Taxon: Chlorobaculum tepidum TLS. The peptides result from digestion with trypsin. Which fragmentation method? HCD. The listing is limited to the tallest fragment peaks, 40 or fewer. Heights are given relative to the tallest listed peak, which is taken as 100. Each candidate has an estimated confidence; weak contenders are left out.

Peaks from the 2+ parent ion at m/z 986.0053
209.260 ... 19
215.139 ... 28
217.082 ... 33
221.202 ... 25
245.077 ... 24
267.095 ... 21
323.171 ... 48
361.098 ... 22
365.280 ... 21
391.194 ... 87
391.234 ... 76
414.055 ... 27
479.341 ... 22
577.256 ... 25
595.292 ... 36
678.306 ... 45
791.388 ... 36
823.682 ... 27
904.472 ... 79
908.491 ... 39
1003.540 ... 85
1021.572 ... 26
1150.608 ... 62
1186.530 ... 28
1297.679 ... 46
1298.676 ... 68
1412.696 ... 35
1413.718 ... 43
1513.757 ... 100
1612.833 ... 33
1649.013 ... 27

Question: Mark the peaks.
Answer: 391.194 -> y3 | 577.256 -> y5 | 678.306 -> y6 | 791.388 -> y7 | 904.472 -> y8 | 1003.540 -> y9 | 1150.608 -> y10 | 1297.679 -> y11 | 1412.696 -> y12 | 1513.757 -> y13 | 1612.833 -> y14 | 215.139 -> int(LT) | 1298.676 -> y11 13C

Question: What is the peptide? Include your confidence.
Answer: GLTSVTDFFVIITADSER
Reliability: 99%
Apparently also in the isolation window: TDEEAYELLSLLGM[+15.9949]PFK (2+), giving 217.082 -> b2 | 391.234 -> y3 | 595.292 -> y5 | 908.491 -> y8 | 1021.572 -> y9